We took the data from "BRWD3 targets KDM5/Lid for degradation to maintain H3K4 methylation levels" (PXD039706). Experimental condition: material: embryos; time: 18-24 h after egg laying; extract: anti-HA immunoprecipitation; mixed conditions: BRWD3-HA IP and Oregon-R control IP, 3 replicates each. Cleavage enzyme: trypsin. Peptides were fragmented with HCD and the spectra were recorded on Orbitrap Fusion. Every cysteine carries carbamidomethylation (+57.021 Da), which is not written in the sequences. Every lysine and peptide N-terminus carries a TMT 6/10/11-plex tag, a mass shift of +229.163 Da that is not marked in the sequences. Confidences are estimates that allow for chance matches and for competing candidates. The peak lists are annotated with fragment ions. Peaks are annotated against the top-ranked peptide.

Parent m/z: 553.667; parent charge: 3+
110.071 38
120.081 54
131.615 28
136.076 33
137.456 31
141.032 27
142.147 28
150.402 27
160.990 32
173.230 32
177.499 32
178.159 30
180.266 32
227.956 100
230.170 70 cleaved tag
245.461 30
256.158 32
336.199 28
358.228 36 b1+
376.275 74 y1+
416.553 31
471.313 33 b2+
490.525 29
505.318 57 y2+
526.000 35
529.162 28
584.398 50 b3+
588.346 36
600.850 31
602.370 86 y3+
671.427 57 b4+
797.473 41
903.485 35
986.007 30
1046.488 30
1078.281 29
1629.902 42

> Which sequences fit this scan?
#1 QLLSWSLPEK	confident, 99%

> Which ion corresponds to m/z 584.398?
The peak at m/z 584.398 belongs to b3+, i.e. the first 3 residues (QLL), charge 1+.

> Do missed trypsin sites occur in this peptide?
Missed sites: 0.

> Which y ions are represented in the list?
y1, y2 and y3.